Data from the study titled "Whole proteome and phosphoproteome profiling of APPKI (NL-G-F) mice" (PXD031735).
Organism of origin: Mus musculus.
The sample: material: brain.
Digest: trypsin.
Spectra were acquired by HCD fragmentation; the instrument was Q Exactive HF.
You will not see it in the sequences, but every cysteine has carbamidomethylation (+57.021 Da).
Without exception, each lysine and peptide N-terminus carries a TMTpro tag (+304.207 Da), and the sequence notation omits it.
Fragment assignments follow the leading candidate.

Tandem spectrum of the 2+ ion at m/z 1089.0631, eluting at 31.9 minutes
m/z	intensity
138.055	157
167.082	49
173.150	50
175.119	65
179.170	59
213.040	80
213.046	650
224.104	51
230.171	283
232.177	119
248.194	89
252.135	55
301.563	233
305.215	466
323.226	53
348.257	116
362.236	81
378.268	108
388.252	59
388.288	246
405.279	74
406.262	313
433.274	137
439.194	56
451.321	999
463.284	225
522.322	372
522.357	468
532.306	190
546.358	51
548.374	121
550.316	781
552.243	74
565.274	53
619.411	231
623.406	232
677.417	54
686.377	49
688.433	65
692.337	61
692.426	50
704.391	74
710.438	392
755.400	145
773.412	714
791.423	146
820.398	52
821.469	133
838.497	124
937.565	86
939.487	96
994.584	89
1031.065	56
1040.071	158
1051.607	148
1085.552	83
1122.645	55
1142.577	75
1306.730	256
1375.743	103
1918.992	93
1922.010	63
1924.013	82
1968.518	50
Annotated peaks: y1 +K at 451.321, y2 +A at 522.357, y3 +T at 623.406, y4 +S at 710.438, y5 +Q at 838.497, y6 +V at 937.565, y7 +G at 994.584, y8 +G at 1051.607, y9 +A at 1122.645, y11 +PS at 1306.730, b1 +T at 406.262, b2 +G at 463.284, b3 +S at 550.316, b5 +PG at 704.391, y4-H2O at 692.426, y5-NH3 at 821.469, y12-H3PO4 at 1375.743, b3-H2O at 532.306, b5-H2O at 686.377, b6-H3PO4 at 773.412, b10-H3PO4 at 1085.552, b11-H3PO4 at 1142.577, a1 at 378.268, a3 at 522.322, prec-H3PO4 2+ at 1040.071, cleaved tag at 305.215
Leading candidate: TGSPGS[Phospho]PSAGGVQSTAK, probability 0.90 or TGSPGSPS[Phospho]AGGVQSTAK, probability 0.10
Same sequence; the site is what is uncertain.
PTMs: phosphorylation on S6
Chemical formula: C76[13C]14H152N21[15N]4O34P
Calculated mass: 2176.1022 Da
Error: +4.3 ppm
Share of listed intensity explained: 61%
Bonds covered: 14 of 16
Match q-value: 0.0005
Protein: Cytoplasmic dynein 1 light intermediate chain 2 (Dync1li2, Q6PDL0)
Observed mass: 2176.112 Da